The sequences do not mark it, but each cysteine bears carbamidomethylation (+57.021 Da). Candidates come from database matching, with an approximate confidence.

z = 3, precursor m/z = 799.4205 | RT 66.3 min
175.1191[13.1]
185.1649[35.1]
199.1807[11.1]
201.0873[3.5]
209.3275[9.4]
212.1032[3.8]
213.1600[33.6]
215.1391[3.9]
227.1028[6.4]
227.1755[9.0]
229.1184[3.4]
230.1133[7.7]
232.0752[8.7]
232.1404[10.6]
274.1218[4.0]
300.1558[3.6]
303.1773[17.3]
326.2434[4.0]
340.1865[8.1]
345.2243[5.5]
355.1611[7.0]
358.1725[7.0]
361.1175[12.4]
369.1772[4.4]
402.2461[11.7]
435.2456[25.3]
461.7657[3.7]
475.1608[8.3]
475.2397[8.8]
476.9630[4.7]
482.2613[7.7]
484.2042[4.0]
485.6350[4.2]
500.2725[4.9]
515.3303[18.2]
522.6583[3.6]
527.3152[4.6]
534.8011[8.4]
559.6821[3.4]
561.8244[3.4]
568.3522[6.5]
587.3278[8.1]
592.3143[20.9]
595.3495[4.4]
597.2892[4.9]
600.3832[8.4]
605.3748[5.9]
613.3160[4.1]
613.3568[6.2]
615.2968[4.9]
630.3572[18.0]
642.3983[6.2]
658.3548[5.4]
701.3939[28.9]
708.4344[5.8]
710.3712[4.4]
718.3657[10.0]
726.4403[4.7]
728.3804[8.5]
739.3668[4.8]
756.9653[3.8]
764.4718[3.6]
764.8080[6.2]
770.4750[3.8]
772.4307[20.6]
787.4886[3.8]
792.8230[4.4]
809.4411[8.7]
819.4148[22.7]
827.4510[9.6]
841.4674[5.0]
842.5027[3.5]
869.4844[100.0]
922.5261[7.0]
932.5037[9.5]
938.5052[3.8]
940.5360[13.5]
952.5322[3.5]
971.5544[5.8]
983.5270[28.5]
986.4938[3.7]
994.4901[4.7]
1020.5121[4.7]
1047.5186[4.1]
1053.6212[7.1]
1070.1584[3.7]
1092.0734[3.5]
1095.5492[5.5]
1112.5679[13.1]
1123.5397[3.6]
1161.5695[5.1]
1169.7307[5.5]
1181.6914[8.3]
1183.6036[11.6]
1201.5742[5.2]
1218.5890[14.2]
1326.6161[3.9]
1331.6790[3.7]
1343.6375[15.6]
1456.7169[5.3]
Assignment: LVLDN(+0.98)GITLICAENPAADLVAGR - high
PTMs: deamidation on N5
Formula: C103H174N28O35S
Calculated mass: 2395.2417 Da
Intensity explained: 59%
Cleavages seen: 18 of 22
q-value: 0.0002
From protein: Processing protease (sll2009, P73669)
Annotated peaks:
- y9, 869.4844
- a2, 185.1649
- b2, 213.1600
- y7, 701.3939
- y10, 983.5270
- y9++, 435.2456
- y8, 772.4307
- y5, 515.3303
- y6, 630.3572
- y3, 303.1773
- y13, 1343.6375
- b9, 940.5360
- y11, 1112.5679
- y1, 175.1191
- internal-CAE, 361.1175
- y4, 402.2461
- y12, 1183.6036
- internal-LI-CO, 199.1807
- y2, 232.1404
- b8, 827.4510
- internal-LI, 227.1755
- b8-H2O, 809.4411
- internal-CA, 232.0752
- internal-CAEN, 475.1608
- b10, 1053.6212
- b9-H2O, 922.5261
- internal-PAAD, 355.1611
- y11-NH3, 1095.5492
- y14, 1456.7169
- b6, 613.3160
- internal-IC, 274.1218
- b3, 326.2434
- internal-IT, 215.1391
- y13-NH3, 1326.6161
- internal-NP, 212.1032
- internal-ADL, 300.1558
- internal-AE, 201.0873
- internal-LD, 229.1184

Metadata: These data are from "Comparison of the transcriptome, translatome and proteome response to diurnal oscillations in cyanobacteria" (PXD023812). This sample is of Synechocystis sp. PCC 6803 substr. GT-I origin. Recorded for this sample: strain: PCC 6803 substrain GT-I; material: cells; medium: BG-11; setting: turbidostat photobioreactor, artificial day-night light regime, 7% CO2. Protein cleavage by trypsin. For these measurements the instrument was Q Exactive HF and fragmentation was done by HCD.